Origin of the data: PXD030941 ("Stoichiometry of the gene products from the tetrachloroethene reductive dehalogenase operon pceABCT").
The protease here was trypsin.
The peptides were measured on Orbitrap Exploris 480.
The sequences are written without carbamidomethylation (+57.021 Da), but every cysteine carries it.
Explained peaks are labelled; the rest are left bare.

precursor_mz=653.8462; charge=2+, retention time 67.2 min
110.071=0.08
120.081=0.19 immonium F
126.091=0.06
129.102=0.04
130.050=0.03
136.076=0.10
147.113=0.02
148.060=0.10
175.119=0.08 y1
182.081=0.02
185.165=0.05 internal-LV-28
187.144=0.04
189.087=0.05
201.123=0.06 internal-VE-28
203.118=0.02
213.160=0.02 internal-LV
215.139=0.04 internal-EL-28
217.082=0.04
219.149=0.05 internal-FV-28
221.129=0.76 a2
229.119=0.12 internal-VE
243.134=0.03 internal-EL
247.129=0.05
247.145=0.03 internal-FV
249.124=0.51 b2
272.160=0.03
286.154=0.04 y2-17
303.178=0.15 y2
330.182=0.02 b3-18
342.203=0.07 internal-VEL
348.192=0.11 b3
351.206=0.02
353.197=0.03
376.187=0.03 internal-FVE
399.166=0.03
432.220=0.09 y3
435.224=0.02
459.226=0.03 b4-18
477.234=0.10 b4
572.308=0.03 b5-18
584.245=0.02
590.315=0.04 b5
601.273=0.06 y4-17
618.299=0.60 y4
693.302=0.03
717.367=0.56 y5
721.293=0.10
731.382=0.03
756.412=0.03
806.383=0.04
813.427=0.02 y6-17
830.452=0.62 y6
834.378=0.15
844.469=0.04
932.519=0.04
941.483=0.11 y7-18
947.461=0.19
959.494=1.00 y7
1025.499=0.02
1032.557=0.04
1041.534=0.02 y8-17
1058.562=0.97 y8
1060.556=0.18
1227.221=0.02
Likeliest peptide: TFVELVWEQR
Certainty: secure, 99%
Mods: none; Monoisotopic mass: 1305.6717 Da; Mass error: +4.7 ppm; Share of listed intensity explained: 79%; Backbone bonds with an ion: 8 of 9; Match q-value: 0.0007; Precursor neutral mass: 1305.678 Da; Order not shown by the fragments: T1-F2